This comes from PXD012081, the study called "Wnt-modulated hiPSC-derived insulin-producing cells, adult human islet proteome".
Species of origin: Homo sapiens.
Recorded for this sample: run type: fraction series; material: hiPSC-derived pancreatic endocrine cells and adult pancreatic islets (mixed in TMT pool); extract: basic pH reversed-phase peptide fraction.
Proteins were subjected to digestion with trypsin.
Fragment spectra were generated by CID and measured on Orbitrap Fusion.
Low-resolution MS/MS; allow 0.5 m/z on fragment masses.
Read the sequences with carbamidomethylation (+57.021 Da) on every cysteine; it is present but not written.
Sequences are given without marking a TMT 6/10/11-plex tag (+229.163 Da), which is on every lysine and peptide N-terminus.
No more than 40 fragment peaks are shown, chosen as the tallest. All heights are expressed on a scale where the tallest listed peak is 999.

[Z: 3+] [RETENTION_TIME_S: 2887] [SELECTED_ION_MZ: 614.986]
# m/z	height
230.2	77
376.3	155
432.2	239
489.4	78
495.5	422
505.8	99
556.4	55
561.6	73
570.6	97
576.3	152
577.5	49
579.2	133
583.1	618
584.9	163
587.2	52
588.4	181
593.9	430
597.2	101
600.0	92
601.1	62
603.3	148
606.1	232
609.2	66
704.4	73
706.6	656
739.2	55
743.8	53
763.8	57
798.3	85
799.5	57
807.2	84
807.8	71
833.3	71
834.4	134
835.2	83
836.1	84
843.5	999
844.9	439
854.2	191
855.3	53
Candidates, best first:
1. SDFCDREQSLK, confident, 99%
Mods: only the fixed ones | Calculated monoisotopic mass: 1841.9347 Da | Intensity explained: 36% | Cleavages seen: 10 of 10 | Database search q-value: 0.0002 | From protein: Semaphorin-4D (SEMA4D, Q92854) | Taxon: Homo sapiens | Measured neutral mass: 1841.936 Da
Fragment ions:
| m/z | ion |
|---|---|
| 376.3 | y1+ |
| 489.4 | y2+ |
| 576.3 | y3+ |
| 704.4 | y4+ |
| 495.5 | y6++ |
| 706.6 | y9++ |
| 763.8 | y10++ |
| 432.2 | b2+ |
| 579.2 | b3+ |
| 739.2 | b4+ |
| 854.2 | b5+ |
| 505.8 | b6++ |
| 570.6 | b7++ |
| 609.2 | p-H2O+++ |
| 855.3 | b5+ 13C |